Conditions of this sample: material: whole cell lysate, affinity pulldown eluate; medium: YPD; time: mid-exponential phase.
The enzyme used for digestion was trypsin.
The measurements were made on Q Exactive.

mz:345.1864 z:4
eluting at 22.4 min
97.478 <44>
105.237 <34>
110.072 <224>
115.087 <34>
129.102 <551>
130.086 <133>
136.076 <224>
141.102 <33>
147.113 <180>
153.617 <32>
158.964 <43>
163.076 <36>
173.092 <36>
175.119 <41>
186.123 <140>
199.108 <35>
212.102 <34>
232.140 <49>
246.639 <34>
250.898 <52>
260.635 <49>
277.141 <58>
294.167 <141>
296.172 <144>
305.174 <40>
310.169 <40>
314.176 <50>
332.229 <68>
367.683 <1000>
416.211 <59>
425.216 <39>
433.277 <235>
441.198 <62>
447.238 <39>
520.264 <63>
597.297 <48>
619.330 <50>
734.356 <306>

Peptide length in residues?
It has 12 residues.

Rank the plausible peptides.
HRPEVDPNTGKK, probability 99%

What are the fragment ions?
110.072 [Imm-H] | 129.102 [y1-H2O] | 130.086 [y1-NH3] | 147.113 [y1] | 186.123 [GK internal] | 212.102 [PN internal] | 260.635 [b4^2] | 277.141 [b2-NH3] | 294.167 [b2] | 310.169 [b5^2] | 314.176 [y6-NH3^2] | 332.229 [y3] | 367.683 [b6^2] | 416.211 [b7^2] | 433.277 [y4] | 441.198 [PEVD internal] | 520.264 [b4] | 619.330 [b5] | 734.356 [b6]

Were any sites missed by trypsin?
Cleavage did not occur after K11; the total is 1.

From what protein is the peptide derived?
NAD(+) kinase (UTR1, P21373), residues 277 to 288.

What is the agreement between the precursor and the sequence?
m/z calculated: 345.1863. Resulting error: +0.3 ppm.

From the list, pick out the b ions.
b2, b4, b5, b6 and b7.